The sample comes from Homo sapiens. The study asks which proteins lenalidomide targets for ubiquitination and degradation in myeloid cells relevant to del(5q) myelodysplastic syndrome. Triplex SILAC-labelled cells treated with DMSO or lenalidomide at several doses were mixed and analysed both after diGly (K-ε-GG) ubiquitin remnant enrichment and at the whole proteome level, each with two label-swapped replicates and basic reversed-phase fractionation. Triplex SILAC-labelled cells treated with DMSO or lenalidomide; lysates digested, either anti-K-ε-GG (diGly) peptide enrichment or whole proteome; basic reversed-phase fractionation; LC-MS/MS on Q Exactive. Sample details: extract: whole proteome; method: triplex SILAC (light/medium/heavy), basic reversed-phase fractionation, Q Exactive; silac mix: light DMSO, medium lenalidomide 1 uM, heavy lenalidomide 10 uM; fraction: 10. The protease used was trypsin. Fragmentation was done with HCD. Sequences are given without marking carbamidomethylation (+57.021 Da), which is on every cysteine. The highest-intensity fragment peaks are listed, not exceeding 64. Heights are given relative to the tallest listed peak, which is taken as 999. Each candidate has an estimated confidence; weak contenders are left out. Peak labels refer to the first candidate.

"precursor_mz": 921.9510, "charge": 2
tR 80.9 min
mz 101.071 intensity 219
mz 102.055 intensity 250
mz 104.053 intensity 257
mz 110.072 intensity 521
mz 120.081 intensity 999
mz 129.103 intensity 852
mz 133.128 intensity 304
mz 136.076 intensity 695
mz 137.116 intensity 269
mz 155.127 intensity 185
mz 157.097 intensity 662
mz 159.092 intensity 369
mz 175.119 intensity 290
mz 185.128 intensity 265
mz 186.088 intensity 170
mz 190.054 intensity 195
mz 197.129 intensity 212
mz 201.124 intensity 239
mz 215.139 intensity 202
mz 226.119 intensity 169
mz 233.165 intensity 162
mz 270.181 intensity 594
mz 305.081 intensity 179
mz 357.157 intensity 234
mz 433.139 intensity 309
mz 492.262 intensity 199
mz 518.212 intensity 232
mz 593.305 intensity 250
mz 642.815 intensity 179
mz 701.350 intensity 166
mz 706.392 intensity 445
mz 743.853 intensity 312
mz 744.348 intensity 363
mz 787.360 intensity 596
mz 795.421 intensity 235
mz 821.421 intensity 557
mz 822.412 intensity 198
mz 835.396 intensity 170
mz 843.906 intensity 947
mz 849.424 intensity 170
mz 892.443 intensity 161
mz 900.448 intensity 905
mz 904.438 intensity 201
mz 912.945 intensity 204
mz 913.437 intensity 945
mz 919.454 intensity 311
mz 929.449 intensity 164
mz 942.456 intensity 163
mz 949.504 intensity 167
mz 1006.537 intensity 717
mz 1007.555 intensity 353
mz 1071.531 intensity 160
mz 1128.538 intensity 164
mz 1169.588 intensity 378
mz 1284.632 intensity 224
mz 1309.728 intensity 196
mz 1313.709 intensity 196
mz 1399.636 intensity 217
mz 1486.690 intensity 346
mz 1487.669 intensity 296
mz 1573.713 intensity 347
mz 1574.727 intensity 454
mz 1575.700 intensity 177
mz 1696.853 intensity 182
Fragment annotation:
y1+ +R: 175.119
y4+ +SVM: 492.262
y5+ +T: 593.305
y6+ +L: 706.392
y7+ +D: 821.421
y8+ +K: 949.504
y9+ +G: 1006.537
y10+ +Y: 1169.588
y11+ +D: 1284.632
y11++: 642.815
y12+ +D: 1399.636
y13+ +S: 1486.690
y13++: 743.853
y14+ +S: 1573.713
y14++: 787.360
y15++ +L: 843.906
b1+ +(carb)-I: 157.097
b2+ +L: 270.181
y15-NH3++: 835.396
a1+: 129.103
prec-H2O++: 912.945
prec-NH3++: 913.437
internal-LT-H2O: 197.129
internal-LS: 201.124
internal-LT: 215.139
imm M: 104.053
imm Y: 136.076
y14+ iso1: 1574.727
Suggested sequence: (carb)-ILSSDDYGKDLTSVMR, probability 0.99
Mods: carbamylation on the N-terminus
Explained intensity: 54%
Bond coverage: 13 of 15
Protein match: Spectrin beta chain, non-erythrocytic 1 (SPTBN1, Q01082)
Precursor neutral mass: 1841.887 Da